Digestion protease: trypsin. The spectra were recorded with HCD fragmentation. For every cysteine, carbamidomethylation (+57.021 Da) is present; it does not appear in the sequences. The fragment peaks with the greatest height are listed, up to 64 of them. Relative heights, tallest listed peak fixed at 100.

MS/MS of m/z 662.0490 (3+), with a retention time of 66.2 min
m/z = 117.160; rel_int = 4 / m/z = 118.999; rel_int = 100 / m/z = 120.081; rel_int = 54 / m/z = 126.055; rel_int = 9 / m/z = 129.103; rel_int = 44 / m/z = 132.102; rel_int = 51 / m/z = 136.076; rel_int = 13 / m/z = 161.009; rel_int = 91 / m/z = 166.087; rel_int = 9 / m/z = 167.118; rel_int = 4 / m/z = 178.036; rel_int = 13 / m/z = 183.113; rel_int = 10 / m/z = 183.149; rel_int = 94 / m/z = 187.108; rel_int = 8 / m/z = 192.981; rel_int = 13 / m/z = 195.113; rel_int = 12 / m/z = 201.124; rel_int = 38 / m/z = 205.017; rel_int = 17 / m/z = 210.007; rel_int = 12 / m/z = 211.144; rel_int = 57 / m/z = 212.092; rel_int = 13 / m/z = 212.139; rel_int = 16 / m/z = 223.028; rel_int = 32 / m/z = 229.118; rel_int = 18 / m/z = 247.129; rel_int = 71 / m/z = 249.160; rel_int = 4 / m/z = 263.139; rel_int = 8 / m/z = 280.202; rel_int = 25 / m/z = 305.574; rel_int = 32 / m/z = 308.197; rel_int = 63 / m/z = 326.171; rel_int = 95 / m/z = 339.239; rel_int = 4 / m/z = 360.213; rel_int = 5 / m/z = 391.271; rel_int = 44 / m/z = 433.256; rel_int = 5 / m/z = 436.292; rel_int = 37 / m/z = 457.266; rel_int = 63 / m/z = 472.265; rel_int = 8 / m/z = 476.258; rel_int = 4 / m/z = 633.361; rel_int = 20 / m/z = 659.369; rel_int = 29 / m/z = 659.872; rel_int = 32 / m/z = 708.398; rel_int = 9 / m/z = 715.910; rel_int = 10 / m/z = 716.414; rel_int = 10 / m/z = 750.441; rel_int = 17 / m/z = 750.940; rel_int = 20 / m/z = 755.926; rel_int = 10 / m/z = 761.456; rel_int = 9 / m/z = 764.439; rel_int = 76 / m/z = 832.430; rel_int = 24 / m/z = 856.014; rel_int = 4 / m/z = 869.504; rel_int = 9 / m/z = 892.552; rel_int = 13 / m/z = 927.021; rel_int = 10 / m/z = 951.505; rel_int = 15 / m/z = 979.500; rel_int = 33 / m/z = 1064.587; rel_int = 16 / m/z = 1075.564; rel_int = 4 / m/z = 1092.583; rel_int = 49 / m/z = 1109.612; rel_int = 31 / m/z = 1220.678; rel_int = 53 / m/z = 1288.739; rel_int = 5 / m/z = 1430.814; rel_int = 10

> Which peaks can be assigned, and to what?
| m/z | ion |
|---|---|
| 120.081 | imm(F) |
| 132.102 | y1 |
| 136.076 | imm(Y) |
| 229.118 | y2-H2O |
| 247.129 | y2 |
| 249.160 | a2 |
| 308.197 | int(PPI) |
| 326.171 | int(PLD) |
| 339.239 | int(LKP) |
| 360.213 | y3 |
| 433.256 | b3 |
| 436.292 | int(LKPP) |
| 457.266 | y4 |
| 633.361 | int(PPIPLD) |
| 659.369 | b11++ |
| 659.872 | b11++ isotope |
| 755.926 | b13-NH3++ |
| 764.439 | b13++ |
| 832.430 | b7 |
| 869.504 | b15++ |
| 892.552 | y8 |
| 927.021 | b16++ |
| 951.505 | a8 |
| 979.500 | b8 |
| 1064.587 | a9 |
| 1075.564 | b9-NH3 |
| 1092.583 | b9 |
| 1220.678 | b10 |

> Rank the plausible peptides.
YLRLDGNFLKPPIPLDL
Confidence in the match: very high

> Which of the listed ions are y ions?
y1, y2, y3, y4 and y8.